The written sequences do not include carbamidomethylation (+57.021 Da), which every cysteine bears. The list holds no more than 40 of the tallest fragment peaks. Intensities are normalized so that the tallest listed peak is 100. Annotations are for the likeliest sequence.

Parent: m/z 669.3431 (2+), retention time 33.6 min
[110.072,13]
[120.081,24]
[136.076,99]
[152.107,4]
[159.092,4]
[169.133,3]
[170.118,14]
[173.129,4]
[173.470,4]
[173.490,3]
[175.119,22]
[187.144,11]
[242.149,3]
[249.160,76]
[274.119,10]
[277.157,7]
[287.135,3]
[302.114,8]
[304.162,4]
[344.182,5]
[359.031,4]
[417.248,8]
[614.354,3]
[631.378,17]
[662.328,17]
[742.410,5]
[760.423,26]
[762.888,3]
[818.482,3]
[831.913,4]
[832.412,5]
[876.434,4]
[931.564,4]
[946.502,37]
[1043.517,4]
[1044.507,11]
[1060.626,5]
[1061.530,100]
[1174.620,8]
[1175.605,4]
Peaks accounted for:
immonium Y: 136.076
immonium W: 159.092
y1+: 175.119
a2+: 249.160
DW-CO internal: 274.119
b2+: 277.157
y2-NH3+: 287.135
DW internal: 302.114
y2+: 304.162
EK(+86.04) internal: 344.182
y3+: 417.248
y4-NH3+: 614.354
y4+: 631.378
y5-H2O+: 742.410
y5+: 760.423
y6+: 946.502
y7-H2O+: 1043.517
y7-NH3+: 1044.507
y7+: 1061.530
y8+: 1174.620
Leading candidate: YIDWEK(+86.04)LER
Conf.: 0.90
Mods: hydroxyisobutyrylation on K6 | Monoisotopic mass: 1336.6663 Da | Precursor mass error: +4.0 ppm | Matched intensity: 77% | Backbone bonds with an ion: 8 of 8 | Observed mass: 1336.672 Da | Order taken from the database: none

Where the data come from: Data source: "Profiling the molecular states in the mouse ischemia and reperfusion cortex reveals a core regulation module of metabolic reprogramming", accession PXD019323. This sample is of Mus musculus origin. The peptides come from proteins digested with trypsin. Setup: Q Exactive Plus, HCD.